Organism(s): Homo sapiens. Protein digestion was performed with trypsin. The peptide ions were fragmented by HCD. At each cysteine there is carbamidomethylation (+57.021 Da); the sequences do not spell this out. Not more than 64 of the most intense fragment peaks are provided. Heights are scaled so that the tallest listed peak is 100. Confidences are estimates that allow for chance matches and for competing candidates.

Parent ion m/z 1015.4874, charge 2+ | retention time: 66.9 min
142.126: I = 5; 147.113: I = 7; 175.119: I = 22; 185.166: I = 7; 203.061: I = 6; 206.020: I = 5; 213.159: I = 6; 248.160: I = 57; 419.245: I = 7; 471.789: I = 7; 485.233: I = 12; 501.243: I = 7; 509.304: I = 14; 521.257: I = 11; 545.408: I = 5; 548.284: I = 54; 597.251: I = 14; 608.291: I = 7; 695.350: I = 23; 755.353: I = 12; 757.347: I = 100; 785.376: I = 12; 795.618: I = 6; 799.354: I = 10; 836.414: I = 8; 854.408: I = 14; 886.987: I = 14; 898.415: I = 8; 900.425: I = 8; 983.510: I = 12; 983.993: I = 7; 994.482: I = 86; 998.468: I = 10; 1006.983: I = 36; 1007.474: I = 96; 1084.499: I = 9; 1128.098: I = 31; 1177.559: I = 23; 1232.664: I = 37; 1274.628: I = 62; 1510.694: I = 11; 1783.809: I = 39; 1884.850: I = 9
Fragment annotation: 147.11 y1 | 248.16 y2 | 521.26 y5 | 608.29 y6 | 755.35 y7 | 1177.56 y11 | 1274.63 y12 | 836.41 y8-H2O | 1006.98 parent-NH3++
Suggested sequence: (ac)-IERGEEPPPEVFSTGDTK
Match confidence: 90%
Could also be: n/a
PTMs: acetylation on the N-terminus | Formula: C88H136N22O33 | Bonds covered: 7 of 17 | Protein: AT-rich interactive domain-containing protein 1B (ARID1B, Q8NFD5) | Location: 1226-1243 | Protein's organism: Homo sapiens | Measured neutral mass: 2028.960 Da | Order taken from the database: I1-E6, P8-V11, T14-D16